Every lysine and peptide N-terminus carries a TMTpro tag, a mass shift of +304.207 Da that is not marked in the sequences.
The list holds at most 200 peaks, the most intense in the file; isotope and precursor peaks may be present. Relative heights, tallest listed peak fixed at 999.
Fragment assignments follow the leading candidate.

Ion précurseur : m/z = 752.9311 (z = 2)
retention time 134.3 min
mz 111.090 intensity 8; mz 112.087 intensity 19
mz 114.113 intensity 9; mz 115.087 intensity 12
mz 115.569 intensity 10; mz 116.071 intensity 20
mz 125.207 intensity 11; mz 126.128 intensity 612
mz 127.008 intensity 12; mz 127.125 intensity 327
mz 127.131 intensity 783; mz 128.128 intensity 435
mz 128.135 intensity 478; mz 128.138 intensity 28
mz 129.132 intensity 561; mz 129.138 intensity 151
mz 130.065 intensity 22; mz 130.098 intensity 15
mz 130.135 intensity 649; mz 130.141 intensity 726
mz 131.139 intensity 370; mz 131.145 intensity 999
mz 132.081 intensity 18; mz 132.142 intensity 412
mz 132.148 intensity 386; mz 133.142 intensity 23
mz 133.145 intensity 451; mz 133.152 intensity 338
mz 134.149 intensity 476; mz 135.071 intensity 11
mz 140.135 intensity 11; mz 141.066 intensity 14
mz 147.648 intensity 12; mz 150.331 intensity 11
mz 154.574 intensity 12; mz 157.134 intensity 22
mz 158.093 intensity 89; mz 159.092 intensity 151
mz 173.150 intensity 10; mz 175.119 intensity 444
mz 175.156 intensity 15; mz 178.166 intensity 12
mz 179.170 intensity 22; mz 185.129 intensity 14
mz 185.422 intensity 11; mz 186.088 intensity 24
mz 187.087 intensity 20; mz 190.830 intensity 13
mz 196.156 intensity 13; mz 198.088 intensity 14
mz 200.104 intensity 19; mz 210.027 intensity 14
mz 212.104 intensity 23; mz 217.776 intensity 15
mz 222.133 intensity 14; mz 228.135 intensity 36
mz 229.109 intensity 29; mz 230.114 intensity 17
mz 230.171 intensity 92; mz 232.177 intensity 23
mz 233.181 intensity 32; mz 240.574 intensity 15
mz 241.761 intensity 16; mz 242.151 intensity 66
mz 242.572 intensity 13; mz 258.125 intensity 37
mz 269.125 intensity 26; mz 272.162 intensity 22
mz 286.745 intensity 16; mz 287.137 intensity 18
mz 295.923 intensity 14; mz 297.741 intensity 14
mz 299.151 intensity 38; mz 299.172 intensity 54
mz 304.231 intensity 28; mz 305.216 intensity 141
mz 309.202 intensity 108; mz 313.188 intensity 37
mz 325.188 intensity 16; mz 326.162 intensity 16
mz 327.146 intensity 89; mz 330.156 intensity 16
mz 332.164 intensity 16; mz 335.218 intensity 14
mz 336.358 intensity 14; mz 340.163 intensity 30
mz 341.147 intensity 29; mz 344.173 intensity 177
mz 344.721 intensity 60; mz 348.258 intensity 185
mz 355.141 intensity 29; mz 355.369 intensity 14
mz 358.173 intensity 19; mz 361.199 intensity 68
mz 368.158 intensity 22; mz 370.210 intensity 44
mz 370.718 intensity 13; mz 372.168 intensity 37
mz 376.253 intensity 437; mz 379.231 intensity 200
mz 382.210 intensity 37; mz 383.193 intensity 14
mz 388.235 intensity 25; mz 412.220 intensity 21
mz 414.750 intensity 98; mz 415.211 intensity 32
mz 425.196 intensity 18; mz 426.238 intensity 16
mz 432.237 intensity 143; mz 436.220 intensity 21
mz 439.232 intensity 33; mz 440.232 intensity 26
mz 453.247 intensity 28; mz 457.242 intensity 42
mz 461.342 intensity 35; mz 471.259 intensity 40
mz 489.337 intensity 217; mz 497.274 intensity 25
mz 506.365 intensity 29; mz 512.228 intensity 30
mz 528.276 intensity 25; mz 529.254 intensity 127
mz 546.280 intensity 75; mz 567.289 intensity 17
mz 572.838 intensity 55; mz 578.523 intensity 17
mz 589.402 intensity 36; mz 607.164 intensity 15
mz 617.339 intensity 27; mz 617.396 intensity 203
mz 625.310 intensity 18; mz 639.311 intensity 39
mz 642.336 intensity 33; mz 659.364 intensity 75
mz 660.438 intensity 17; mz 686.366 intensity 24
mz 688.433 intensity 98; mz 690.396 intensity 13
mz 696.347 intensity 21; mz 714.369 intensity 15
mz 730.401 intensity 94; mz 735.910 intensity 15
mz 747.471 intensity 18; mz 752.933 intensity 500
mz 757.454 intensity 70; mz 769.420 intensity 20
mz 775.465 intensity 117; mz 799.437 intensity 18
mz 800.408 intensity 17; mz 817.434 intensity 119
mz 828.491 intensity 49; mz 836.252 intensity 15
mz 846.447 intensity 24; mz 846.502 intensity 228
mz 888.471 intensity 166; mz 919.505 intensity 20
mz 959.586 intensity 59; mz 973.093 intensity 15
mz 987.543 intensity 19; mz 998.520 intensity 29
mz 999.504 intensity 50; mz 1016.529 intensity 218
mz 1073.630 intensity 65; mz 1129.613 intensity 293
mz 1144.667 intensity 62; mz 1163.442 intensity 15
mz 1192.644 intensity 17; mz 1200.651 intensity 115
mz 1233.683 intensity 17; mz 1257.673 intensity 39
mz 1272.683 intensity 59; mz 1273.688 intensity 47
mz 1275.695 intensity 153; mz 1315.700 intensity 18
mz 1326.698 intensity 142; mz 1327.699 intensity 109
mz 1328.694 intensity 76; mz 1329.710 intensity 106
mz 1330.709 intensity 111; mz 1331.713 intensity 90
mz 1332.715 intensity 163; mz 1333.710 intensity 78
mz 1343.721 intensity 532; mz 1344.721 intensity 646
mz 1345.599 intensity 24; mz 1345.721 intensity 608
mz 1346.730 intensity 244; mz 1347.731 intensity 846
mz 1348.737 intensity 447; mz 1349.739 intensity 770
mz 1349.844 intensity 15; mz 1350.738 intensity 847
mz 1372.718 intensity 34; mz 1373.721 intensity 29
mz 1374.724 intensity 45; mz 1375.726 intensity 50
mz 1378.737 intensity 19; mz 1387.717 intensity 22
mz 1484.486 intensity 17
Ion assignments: 175.12 -> y1+; 361.20 -> y2+; 432.24 -> y3+; 546.28 -> y4+; 659.36 -> y5+; 730.40 -> y6+; 817.43 -> y7+; 888.47 -> y8+; 1016.53 -> y9+; 1129.61 -> y10+; 376.25 -> b1+; 489.34 -> b2+; 617.40 -> b3+; 688.43 -> b4+; 775.47 -> b5+; 846.50 -> b6+; 959.59 -> b7+; 1073.63 -> b8+; 1144.67 -> b9+; 158.09 -> y1-NH3+; 344.17 -> y2-NH3+; 415.21 -> y3-NH3+; 529.25 -> y4-NH3+; 642.34 -> y5-NH3+; 800.41 -> y7-NH3+; 998.52 -> y9-H2O+; 999.50 -> y9-NH3+; 757.45 -> b5-H2O+; 828.49 -> b6-H2O+; 348.26 -> a1+; 461.34 -> a2+; 589.40 -> a3+; 660.44 -> a4+; 747.47 -> a5+; 752.93 -> precursor++; 212.10 -> int. ASA-H2O; 230.11 -> int. ASA; 269.13 -> int. QAS-H2O; 272.16 -> int. SAL; 287.14 -> int. QAS; 299.17 -> int. ALN; 313.19 -> int. LQA; 358.17 -> int. QASA; 370.21 -> int. ALNA; 372.17 -> int. NAW; 112.09 -> imm(R-NH3); 159.09 -> imm(W); 305.22 -> tag ion; 126.13 -> reporter; 127.13 -> reporter; 127.13 -> reporter; 128.13 -> reporter; 128.14 -> reporter; 128.14 -> reporter; 129.13 -> reporter; 129.14 -> reporter; 130.14 -> reporter; 130.14 -> reporter; 131.14 -> reporter; 131.15 -> reporter; 132.14 -> reporter; 132.15 -> reporter; 133.14 -> reporter; 133.15 -> reporter; 133.15 -> reporter; 134.15 -> reporter
What it could be:
#1 ALQASALNAWR, probability 99%
Modified residues: only the fixed ones
Mass error: -0.4 ppm
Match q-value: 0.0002
Observed mass: 1503.848 Da

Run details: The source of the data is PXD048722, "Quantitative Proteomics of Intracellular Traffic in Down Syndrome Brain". In terms of species, the sample is from Mus musculus. The study asks whether chronic fluoxetine treatment in young adulthood changes the synaptic proteome of the cerebral cortex in the Ts65Dn Down syndrome mouse model compared with euploid littermates. Male trisomic and euploid mice received fluoxetine or water from 28 to 88 days of age (4 per group), and synaptic fractions were compared by multiplexed quantitative proteomics. Cortex synaptic (Triton-insoluble) fraction; urea/thiourea extraction, barocycler trypsin digestion, TMTpro 16plex labelling, high-pH reversed-phase fractionation with concatenation; nanoLC C18 on Orbitrap Eclipse with FAIMS (CV -45/-60/-75), HCD MS2. Proteins were cut into peptides with trypsin.